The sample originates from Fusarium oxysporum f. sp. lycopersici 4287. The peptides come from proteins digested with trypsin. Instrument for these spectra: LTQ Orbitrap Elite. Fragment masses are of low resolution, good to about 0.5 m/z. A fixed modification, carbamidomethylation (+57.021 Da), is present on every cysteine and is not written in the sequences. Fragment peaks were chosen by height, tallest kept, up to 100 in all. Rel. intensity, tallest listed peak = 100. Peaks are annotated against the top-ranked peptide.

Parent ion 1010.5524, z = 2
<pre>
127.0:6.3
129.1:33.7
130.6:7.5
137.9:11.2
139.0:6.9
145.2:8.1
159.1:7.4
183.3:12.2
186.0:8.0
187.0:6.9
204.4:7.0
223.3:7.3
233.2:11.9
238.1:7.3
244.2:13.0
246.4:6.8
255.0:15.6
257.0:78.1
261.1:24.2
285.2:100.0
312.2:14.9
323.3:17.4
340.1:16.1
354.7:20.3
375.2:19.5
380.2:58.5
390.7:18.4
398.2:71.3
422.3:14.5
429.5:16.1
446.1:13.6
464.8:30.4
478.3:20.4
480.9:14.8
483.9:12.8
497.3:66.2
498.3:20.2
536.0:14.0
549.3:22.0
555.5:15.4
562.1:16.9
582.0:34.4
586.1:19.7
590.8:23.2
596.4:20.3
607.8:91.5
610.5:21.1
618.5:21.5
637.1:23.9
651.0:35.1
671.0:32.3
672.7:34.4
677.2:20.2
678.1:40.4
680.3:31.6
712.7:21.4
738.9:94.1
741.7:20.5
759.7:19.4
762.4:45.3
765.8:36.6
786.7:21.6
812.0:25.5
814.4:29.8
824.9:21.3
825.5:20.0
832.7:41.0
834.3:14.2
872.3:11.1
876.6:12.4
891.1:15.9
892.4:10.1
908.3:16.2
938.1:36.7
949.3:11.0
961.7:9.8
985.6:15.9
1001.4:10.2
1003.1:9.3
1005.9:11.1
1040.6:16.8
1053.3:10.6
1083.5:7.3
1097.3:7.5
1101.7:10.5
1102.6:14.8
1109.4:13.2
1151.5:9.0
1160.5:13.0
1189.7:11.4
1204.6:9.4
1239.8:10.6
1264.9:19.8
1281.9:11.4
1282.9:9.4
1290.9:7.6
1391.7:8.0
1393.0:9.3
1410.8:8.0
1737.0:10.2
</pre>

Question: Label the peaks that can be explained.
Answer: 261.1 -> y2, 375.2 -> y3, 618.5 -> y5, 832.7 -> y7, 1281.9 -> y11, 1410.8 -> y12, 762.4 -> y13^2, 812.0 -> y14^2, 285.2 -> b2, 398.2 -> b3, 497.3 -> b4, 610.5 -> b5, 759.7 -> b13^2, 129.1 -> y1-H2O, 244.2 -> y2-NH3, 380.2 -> b3-H2O, 257.0 -> a2, 1001.4 -> precursor-H2O^2, 498.3 -> b4 M+1, 1282.9 -> y11 M+1

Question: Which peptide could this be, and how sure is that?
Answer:
1) HFIVIEQAHLTIDKNNK (confidence 99%)

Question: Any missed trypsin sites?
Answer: Missed sites: 1, after K14.

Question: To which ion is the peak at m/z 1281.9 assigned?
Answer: What appears at m/z 1281.9 is y11, namely the last 11 residues (QAHLTIDKNNK), charge 1+.

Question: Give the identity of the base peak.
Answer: The ion observed at m/z 285.2 is b2. It represents the first 2 residues (HF), charge 1+.